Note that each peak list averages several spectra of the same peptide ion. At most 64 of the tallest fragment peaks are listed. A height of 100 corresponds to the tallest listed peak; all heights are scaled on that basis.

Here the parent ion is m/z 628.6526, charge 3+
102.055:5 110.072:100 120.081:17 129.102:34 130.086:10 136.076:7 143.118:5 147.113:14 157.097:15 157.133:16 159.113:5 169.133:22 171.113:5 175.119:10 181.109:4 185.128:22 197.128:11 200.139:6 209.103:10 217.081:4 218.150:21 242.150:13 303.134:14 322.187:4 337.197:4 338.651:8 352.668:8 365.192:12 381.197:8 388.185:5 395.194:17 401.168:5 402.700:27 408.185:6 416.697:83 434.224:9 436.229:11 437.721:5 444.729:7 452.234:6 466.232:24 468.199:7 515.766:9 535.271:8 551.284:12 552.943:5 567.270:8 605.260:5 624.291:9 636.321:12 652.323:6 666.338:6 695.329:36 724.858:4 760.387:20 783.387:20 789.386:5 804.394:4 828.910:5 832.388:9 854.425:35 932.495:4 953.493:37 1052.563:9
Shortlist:
  (+43.01)-LAHAMGAHVVAFTTSEAK [very strong]
Formula: C82H130N24O25S
Theoretical neutral mass: 1882.9360 Da
Intensity explained: 71%
Marked peaks: 102.055 immonium E, 110.072 immonium H, 120.081 immonium F, 129.102 a1, 130.086 y1-17, 143.118 internal-VA-28, 147.113 y1, 157.097 b1, 171.113 internal-VA, 200.139 a2, 209.103 y4-17^2, 217.081 internal-SE, 218.150 y2, 337.197 a3, 365.192 b3, 416.697 b8^2, 434.224 y4, 436.229 b4, 466.232 b9^2, 515.766 b10^2, 535.271 y5, 551.284 b11^2, 552.943 y16^3, 567.270 b5, 624.291 b6, 636.321 y6, 666.338 b13-18^2, 695.329 b7, 724.858 y14^2, 760.387 y15^2, 783.387 y7, 804.394 a8, 828.910 y16^2, 832.388 b8, 854.425 y8, 953.493 y9, 1052.563 y10

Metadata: The sample comes from Escherichia coli. Fragmentation type: HCD.